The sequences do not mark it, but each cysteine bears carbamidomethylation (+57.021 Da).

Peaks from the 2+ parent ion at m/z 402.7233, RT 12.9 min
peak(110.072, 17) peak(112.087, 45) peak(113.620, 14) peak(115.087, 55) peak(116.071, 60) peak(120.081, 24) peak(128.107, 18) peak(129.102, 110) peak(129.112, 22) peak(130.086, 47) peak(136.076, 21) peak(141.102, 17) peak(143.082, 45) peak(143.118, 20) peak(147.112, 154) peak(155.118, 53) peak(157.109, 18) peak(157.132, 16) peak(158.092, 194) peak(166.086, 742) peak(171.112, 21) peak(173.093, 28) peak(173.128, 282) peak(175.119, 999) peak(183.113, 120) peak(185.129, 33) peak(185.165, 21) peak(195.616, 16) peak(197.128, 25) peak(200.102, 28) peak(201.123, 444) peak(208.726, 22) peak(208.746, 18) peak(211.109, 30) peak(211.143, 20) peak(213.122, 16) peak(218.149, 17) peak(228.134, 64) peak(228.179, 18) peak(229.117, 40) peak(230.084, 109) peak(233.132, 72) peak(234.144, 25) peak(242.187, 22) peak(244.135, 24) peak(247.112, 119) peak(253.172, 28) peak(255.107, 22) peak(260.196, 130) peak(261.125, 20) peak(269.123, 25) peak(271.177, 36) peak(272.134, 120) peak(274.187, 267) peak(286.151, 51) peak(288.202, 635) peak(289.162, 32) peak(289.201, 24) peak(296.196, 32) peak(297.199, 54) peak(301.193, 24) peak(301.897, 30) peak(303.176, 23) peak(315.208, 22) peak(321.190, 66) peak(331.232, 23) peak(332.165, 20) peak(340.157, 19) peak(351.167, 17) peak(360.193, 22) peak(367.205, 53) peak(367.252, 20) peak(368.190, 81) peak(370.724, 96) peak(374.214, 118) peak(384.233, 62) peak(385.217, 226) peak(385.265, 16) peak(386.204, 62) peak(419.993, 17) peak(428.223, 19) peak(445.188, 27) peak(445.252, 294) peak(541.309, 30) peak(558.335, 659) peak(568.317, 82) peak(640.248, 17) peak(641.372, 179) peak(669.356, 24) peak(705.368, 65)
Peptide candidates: {"VM[Oxidation]LAAQR": "near certain, 99%"}
PTMs: oxidation on M2
Precursor error: -0.4 ppm
Bond coverage: 6 of 6
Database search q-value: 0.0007
Precursor neutral mass: 803.432 Da
Explained peaks: immonium R-NH3 = 112.087 | immonium R = 129.112 | y1-H2O = 157.109 | y1-NH3 = 158.092 | y1 = 175.119 | b2-CH4SO = 183.113 | b2 = 247.112 | y2-NH3 = 286.151 | b3-CH4SO = 296.196 | y2 = 303.176 | int. M[Oxidation]LA = 332.165 | b3 = 360.193 | precursor-CH4SO^2+ = 370.724 | y3 = 374.214 | y4-NH3 = 428.223 | y4 = 445.252 | y5-NH3 = 541.309 | y5 = 558.335 | y6-CH4SO = 641.372 | y6 = 705.368

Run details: The digestion used trypsin. Fragment spectra were generated by HCD and measured on Q Exactive.